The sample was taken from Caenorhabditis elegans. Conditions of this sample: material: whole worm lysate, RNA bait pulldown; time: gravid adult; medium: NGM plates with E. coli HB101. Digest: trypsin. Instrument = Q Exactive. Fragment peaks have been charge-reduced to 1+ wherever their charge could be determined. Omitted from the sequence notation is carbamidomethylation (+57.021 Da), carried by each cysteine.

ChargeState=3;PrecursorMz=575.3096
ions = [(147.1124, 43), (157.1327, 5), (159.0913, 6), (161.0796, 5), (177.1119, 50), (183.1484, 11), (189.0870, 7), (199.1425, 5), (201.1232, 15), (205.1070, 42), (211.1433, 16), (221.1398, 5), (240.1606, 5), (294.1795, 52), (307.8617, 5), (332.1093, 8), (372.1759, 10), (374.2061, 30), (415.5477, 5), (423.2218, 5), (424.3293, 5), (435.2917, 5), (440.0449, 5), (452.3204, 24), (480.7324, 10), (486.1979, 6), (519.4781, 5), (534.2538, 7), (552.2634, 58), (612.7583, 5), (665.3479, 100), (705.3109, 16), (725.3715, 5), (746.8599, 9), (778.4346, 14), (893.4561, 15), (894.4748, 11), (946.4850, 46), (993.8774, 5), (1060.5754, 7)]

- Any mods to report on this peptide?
  None to report.

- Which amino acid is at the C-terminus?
  Residue: lysine (K).

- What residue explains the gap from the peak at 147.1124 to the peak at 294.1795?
  The step is 147.0671; phenylalanine (F) has residue mass 147.0684 and matches it.

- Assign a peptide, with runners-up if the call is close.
  KLPIYSEDLIEEFK
Estimated confidence: very strong, 99%
Other candidates: none

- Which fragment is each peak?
  147.1124 y1; 183.1484 int(LP-CO); 211.1433 int(LP); 294.1795 y2; 332.1093 int(SED); 372.1759 int(IEE); 374.2061 int(PIY); 423.2218 y3; 424.3293 a4; 435.2917 b4-NH3; 452.3204 b4; 534.2538 y4-H2O; 552.2634 y4; 665.3479 y5; 778.4346 y6; 893.4561 y7; 946.4850 b8

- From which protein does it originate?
  Myosin-11 (nmy-1, Q20641), residues 123 to 136.

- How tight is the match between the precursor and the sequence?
  The mass error is -0.6 ppm, as the calculated m/z is 575.3099.

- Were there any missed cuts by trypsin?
  1 left uncut: after K1.